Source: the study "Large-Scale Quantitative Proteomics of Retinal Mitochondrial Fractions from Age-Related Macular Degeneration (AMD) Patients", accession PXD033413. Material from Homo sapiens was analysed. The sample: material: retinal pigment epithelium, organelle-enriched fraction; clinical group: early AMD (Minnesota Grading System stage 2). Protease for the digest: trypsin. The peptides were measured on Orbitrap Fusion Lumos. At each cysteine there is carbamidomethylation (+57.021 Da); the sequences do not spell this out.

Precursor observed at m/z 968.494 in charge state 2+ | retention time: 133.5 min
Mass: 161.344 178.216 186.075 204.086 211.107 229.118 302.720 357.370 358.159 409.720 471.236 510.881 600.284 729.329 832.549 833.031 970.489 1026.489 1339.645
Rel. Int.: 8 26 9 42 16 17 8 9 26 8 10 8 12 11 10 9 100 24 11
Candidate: (-17.03)-QVLLVSDNNLKDYFER 0.60
Observed mass: 1934.973 Da
Fragment assignments: 729.329 (y5), 970.489 (y7), 211.107 (b2)